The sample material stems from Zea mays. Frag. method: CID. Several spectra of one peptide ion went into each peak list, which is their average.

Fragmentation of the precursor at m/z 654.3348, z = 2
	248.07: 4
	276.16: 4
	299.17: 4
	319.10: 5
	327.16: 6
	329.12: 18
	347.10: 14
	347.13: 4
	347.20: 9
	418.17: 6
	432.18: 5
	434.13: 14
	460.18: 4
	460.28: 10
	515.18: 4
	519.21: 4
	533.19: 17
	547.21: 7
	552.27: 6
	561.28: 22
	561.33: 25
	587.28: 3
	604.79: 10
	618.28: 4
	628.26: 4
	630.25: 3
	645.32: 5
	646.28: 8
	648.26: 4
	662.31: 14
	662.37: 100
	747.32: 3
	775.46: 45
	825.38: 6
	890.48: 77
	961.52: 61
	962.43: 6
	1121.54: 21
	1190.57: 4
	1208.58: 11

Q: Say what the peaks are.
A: 276.16 (y2 +TR) | 347.20 (y3 +A) | 460.28 (y4 +L) | 561.33 (y5 +T) | 662.37 (y6 +T) | 775.46 (y7 +I) | 890.48 (y8 +D) | 961.52 (y9 +A) | 1121.54 (y10 +C[Carbamidomethyl]) | 561.28 (y10^2) | 1208.58 (y11 +S) | 604.79 (y11^2) | 347.13 (b3 +VSC[Carbamidomethyl]) | 418.17 (b4 +A) | 533.19 (b5 +D) | 646.28 (b6 +I) | 747.32 (b7 +T) | 552.27 (y10-H2O^2) | 1190.57 (y11-H2O) | 329.12 (b3-H2O) | 515.18 (b5-H2O) | 628.26 (b6-H2O) | 618.28 (a6) | 645.32 (parent-H2O^2) | 248.07 (internal SC[Carbamidomethyl]) | 319.10 (internal SC[Carbamidomethyl]A) | 347.10 (internal C[Carbamidomethyl]AD) | 434.13 (internal SC[Carbamidomethyl]AD) | 460.18 (internal C[Carbamidomethyl]ADI)

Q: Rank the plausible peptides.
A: VSC[Carbamidomethyl]ADITTLATR (very high, 99%)

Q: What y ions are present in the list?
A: y2, y3, y4, y5, y6, y7, y8, y9, y10 and y11.